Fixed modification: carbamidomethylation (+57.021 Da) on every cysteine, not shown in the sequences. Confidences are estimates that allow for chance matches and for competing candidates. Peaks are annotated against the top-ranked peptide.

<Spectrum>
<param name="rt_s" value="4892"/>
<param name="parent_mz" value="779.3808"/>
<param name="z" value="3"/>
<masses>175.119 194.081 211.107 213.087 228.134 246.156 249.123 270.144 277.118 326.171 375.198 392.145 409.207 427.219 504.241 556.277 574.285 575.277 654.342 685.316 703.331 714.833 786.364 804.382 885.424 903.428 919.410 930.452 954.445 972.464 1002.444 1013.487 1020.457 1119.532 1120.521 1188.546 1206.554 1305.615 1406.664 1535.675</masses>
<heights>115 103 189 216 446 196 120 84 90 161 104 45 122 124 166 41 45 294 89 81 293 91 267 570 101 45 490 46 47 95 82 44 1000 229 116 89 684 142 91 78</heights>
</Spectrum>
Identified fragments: 1020.457 = y9 | 1206.554 = y11 | 804.382 = y7 | 919.410 = y8 | 228.134 = b2 | 575.277 = y5 | 703.331 = y6 | 786.364 = y7-H2O | 1119.532 = y10 | 213.087 = internal PD | 246.156 = y2 | 211.107 = b2-NH3 | 504.241 = y4 | 326.171 = internal PDL | 1305.615 = y12 | 427.219 = internal PDLT | 249.123 = internal TF | 175.119 = y1 | 375.198 = y3 | 1406.664 = y13 | 277.118 = internal FE | 1188.546 = y11-H2O | 654.342 = b6 | 1002.444 = y9-H2O | 685.316 = y6-H2O | 930.452 = b8 | 574.285 = internal PDLTF | 1013.487 = b9-H2O
Match: VQPDLTFETVSVTDTQAEEAR
ID confidence: 99%
Modifications: none; Matched intensity: 87%; Cleavages seen: 15 of 20; Organism: Streptococcus mutans; Precursor neutral mass: 2335.121 Da

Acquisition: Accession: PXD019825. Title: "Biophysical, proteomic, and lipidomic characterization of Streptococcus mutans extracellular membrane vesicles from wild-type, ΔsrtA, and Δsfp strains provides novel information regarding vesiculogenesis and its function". The biological source of the sample is Streptococcus mutans serotype C. Sample conditions: material: cytoplasmic membrane; medium: Terleckyj defined medium; genotype: srtA deletion. Protein digestion was performed with trypsin. Acquisition instrument: Q Exactive HF.